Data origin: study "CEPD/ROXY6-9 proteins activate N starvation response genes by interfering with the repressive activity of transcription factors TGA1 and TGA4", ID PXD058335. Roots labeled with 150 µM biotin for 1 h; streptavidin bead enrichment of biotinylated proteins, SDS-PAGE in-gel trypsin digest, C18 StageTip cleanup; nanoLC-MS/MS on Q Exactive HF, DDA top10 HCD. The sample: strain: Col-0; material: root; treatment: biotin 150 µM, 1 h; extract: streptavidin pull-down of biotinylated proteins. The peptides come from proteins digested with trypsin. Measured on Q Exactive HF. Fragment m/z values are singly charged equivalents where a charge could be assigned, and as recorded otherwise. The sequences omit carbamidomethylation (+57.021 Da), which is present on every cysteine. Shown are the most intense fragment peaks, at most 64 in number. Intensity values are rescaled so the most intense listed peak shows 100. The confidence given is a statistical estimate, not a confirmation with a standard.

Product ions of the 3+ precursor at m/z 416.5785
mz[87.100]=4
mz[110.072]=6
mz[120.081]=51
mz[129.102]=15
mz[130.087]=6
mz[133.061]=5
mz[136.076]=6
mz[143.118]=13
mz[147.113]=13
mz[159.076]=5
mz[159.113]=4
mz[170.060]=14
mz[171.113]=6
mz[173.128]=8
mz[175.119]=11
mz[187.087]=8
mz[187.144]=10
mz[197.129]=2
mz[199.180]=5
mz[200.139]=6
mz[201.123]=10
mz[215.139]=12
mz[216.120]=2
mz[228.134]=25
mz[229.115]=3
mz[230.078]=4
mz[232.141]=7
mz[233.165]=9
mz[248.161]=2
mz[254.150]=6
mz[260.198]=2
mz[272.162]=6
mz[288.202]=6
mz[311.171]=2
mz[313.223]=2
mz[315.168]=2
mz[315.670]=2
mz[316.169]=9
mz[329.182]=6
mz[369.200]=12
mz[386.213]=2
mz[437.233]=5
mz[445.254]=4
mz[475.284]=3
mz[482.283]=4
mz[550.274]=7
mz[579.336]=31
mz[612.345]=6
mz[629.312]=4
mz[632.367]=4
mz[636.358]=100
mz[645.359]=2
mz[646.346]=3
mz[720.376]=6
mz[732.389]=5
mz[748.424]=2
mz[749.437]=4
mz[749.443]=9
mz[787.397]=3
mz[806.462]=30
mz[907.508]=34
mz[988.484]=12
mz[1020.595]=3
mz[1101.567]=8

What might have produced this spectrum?
GGIITGIGPIHGR
Chance of being right: 99%

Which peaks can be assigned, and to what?
110.072: immonium H, 143.118: internal GI-CO, 159.076: internal TG, 171.113: internal GI, 175.119: y1, 187.144: internal IT-CO, 197.129: internal IT-H2O, 200.139: a3, 215.139: internal IT, 228.134: b3, 232.141: y2, 254.150: internal ITG-H2O, 272.162: internal ITG, 329.182: internal TGIG, 369.200: y3, 445.254: y9-H2O++, 482.283: y4, 579.336: y5, 636.358: y6, 749.443: y7, 806.462: y8, 907.508: y9, 1020.595: y10